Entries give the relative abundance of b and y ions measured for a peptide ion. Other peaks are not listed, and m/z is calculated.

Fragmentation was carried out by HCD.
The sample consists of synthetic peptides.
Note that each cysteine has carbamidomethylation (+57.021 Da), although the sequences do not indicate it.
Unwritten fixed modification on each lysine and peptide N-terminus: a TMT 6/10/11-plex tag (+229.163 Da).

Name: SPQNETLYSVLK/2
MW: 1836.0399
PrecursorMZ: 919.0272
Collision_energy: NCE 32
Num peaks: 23
317.202 100 b1
376.276 74 y1
414.255 1 b2
489.360 55 y2
542.314 13 b3
588.428 21 y3
656.357 15 b4
675.460 49 y4
760.930 24 y11^2+
785.399 26 b5
838.524 46 y5
886.447 24 b6
951.608 21 y6
999.531 29 b7
1052.655 28 y7
1162.594 23 b8
1181.698 11 y8
1249.626 14 b9
1295.741 15 y9
1348.695 13 b10
1423.799 3 y10
1461.779 15 b11
1520.852 45 y11

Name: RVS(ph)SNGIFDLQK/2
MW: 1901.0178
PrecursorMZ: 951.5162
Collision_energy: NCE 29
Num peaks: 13
376.276 49 y1
386.271 25 b1
485.340 17 b2
504.334 17 y2
617.418 100 y3
732.445 8 y4
879.514 23 y5
992.598 5 y6
1023.519 5 b7
1049.619 10 y7
1163.662 9 y8
1250.694 19 y9
1285.614 12 b9

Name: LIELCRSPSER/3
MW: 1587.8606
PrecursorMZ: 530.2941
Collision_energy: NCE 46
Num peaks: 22
175.119 100 y1
244.627 5 y4^2+
288.143 1 y5^2+
304.162 7 y2
343.254 82 b1
366.193 2 y6^2+
391.194 13 y3
446.209 2 y7^2+
456.338 67 b2
488.246 45 y4
502.751 12 y8^2+
507.802 13 b6^2+
551.318 5 b7^2+
567.272 3 y9^2+
575.278 46 y5
585.381 96 b3
623.814 6 y10^2+
643.360 4 b9^2+
698.465 21 b4
707.882 4 b10^2+
731.379 3 y6
858.496 5 b5

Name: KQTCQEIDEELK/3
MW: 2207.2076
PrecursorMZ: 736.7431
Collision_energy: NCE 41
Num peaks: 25
294.218 14 b1^2+
358.247 21 b2^2+
376.276 100 y1
408.771 19 b3^2+
488.786 39 b4^2+
489.360 56 y2
552.815 69 b5^2+
587.428 27 b1
616.832 9 y8^2+
617.337 92 b6^2+
618.402 26 y3
673.879 13 b7^2+
715.487 14 b2
731.392 52 b8^2+
747.445 44 y4
795.914 13 b9^2+
816.534 7 b3
860.435 10 b10^2+
862.472 46 y5
975.556 20 y6
976.565 11 b4
1104.624 15 b5
1232.657 5 y8
1233.666 16 b6
1461.777 6 b8

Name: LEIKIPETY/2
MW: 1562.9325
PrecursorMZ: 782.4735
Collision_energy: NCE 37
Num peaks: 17
182.081 5 y1
283.129 8 y2
343.254 24 b1
471.823 100 b4^2+
472.297 56 b2
509.224 12 y4
528.365 59 b5^2+
576.891 3 b6^2+
585.381 24 b3
622.308 2 y5
641.413 34 b7^2+
691.937 7 b8^2+
942.639 14 b4
979.566 5 y6
1055.723 5 b5
1092.650 4 y7
1221.693 4 y8

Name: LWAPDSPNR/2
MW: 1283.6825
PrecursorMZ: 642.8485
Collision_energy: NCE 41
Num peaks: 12
175.119 32 y1
289.162 1 y2
343.254 51 b1
386.215 8 y3
473.247 100 y4
529.334 35 b2
600.371 35 b3
685.326 14 y6
756.363 13 y7
812.450 31 b5
899.482 9 b6
942.443 20 y8

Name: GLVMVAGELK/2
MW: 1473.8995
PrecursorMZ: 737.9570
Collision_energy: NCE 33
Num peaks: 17
287.192 26 b1
376.276 57 y1
400.276 74 b2
489.360 47 y2
499.344 90 b3
618.402 11 y3
630.385 100 b4
675.424 66 y4
746.461 100 y5
800.490 47 b6
845.529 51 y6
857.512 14 b7
976.570 76 y7
986.554 49 b8
1075.638 41 y8
1099.638 23 b9
1188.722 10 y9

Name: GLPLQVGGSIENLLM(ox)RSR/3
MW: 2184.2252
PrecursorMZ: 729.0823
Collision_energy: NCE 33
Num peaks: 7
175.119 20 y1
287.192 20 b1
400.276 100 b2
453.253 40 y7^2+
610.413 40 b4
738.471 60 b5
893.486 20 y16^2+

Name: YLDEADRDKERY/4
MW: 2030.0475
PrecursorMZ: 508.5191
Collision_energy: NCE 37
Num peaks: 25
182.081 3 y1
338.182 8 y2
365.875 17 y6^3+
393.234 34 b1
404.217 2 y7^3+
412.745 12 y4^2+
427.896 20 y8^3+
467.225 2 y3
470.258 11 y5^2+
470.911 45 y9^3+
506.318 21 b2
522.284 2 b9^3+
546.780 3 b7^2+
546.948 9 y11^3+
548.309 4 y6^2+
565.298 15 b10^3+
604.293 9 b8^2+
621.345 100 b3
641.341 3 y8^2+
705.862 3 y9^2+
750.387 22 b4
763.376 5 y10^2+
819.918 9 y11^2+
821.424 3 b5
936.451 8 b6

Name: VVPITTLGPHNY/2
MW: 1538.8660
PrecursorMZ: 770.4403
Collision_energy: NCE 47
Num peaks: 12
182.081 2 y1
296.124 2 y2
329.239 76 b1
428.307 100 b2
433.183 6 y3
525.360 7 b3
530.236 1 y4
638.444 23 b4
739.492 15 b5
840.539 12 b6
953.623 2 b7
1010.645 5 b8

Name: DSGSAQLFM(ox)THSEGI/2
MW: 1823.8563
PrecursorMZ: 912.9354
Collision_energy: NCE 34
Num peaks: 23
189.123 4 y2
345.197 25 b1
405.198 3 y4
432.229 9 b2
469.208 2 y8^2+
489.251 7 b3
542.257 36 y5
576.283 20 b4
625.298 6 y11^2+
643.305 13 y6
647.320 30 b5
710.840 14 b11^2+
754.356 16 b12^2+
775.378 100 b6
790.340 4 y7
818.877 10 b13^2+
847.388 8 b14^2+
888.462 75 b7
937.408 3 y8
1035.531 49 b8
1050.492 2 y9
1182.566 12 b9
1283.614 9 b10